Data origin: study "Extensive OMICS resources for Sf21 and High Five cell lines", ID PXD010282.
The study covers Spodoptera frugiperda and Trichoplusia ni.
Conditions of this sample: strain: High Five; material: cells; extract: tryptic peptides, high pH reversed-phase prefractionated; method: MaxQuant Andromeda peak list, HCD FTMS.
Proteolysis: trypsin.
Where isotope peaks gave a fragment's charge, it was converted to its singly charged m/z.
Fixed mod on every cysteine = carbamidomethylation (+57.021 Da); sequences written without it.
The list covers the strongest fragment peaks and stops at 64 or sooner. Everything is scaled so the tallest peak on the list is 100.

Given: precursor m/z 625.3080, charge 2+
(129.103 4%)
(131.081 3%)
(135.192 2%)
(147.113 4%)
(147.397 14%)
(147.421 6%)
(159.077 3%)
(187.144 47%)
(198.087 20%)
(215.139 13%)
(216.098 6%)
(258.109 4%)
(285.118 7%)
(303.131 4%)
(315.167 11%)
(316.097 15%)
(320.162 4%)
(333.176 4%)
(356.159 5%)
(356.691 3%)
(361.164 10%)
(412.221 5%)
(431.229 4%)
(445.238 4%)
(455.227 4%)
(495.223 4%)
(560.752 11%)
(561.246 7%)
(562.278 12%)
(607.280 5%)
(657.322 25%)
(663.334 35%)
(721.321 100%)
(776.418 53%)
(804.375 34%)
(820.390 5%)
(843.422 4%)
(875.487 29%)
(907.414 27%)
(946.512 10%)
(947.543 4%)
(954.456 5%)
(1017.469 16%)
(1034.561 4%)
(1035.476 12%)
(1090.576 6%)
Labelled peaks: y1-H2O 129.103, y1 147.113, a2 187.144, b2 215.139, int(QSV) 315.167, y6^2+ 361.164, b4-H2O 412.221, y4 495.223, y6-CH4SO 657.322, y6 721.321, y7 820.390, y8-CH4SO 843.422, y8 907.414, y9-H2O 1017.469, y9 1035.476
Peptide: TLQSVPEM[Oxidation]SNK 99%
Calculated monoisotopic mass: 1248.6020 Da; Intensity explained: 47%; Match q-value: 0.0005; Source protein: WD repeat-containing protein 18 (LOC113499888, A0A7E5W6N1); Protein's organism: Trichoplusia ni